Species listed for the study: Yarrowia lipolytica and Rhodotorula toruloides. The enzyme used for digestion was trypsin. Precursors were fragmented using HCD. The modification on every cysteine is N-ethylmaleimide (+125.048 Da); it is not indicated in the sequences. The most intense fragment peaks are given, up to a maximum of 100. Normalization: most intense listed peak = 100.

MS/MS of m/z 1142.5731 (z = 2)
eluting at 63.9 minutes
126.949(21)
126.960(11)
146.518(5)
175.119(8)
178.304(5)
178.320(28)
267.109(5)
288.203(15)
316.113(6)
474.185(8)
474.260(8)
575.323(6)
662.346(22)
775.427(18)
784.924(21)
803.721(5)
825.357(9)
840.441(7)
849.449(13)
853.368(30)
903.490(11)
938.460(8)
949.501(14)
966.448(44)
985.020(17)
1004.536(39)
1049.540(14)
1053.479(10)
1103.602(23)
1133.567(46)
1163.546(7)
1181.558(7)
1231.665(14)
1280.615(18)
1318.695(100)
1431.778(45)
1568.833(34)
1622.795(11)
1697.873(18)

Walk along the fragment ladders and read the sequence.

Taking the precursor at m/z 1142.5731 with its charge of 2+, we get a neutral mass of 2283.132 Da.

y series | from C-terminus | start H2O + H+ (19.018):
y1 175.119: +156.101 = R
y2 288.203: +113.084 = L/I
y4 474.260: +186.057 = perhaps A + D, or E + G (order unknown)
y5 575.323: +101.063 = T
y6 662.346: +87.023 = S
y7 775.427: +113.081 = L/I
y8 903.490: +128.063 = Q
y9 1004.536: +101.046 = T
y10 1103.602: +99.066 = V
y11 1231.665: +128.063 = Q
y12 1318.695: +87.030 = S
y13 1431.778: +113.083 = L/I
y14 1568.833: +137.055 = H
y15 1697.873: +129.040 = E
Gap from the last y ion to MH+: 586.27 = a gap, not read here

Series: b; read from: N-terminus; start: a proton (1.007):
b? 316.113: +315.106 = perhaps C(+125.05) + S, or E + W (order unknown)
b? 474.185: +158.072 = perhaps A + S, or G + T (order unknown)
b? 853.368: +379.183 = a gap, not read here
b? 966.448: +113.080 = L/I
b? 1053.479: +87.031 = S
b? 1280.615: +227.136 = perhaps A + R, or L/I + N, or Q + V (order unknown)
b? 1622.795: +342.180 = perhaps R + W (order unknown)

The complement of y 1697.873 lies 113.09 from b 474.185: L/I

From these steps alone: <gap 315.106><gap 158.072>LEHLSQVTQLST<gap 186.057>LR. L stands for leucine or isoleucine, which have the same mass.

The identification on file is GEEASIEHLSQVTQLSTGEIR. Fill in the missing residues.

Gap 315.106 -> GEE (315.107)
Gap 158.072 -> AS (158.069)
Gap 186.057 -> GE (186.064)
Its calculated mass is 2283.134 Da, and the precursor gives 2283.132.

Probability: 0.99
What each peak is:
175.119	y1
267.109	internal EH
288.203	y2
316.113	b3
474.185	b5
474.260	y4
575.323	y5
662.346	y6
775.427	y7
784.924	y14 2+
840.441	y15-H2O 2+
849.449	y15 2+
853.368	b8
903.490	y8
938.460	a9
949.501	y17 2+
966.448	b9
985.020	y18 2+
1004.536	y9
1049.540	y19 2+
1053.479	b10
1103.602	y10
1133.567	prec-H2O 2+
1163.546	b11-H2O
1181.558	b11
1231.665	y11
1280.615	b12
1318.695	y12
1431.778	y13
1568.833	y14
1622.795	b15
1697.873	y15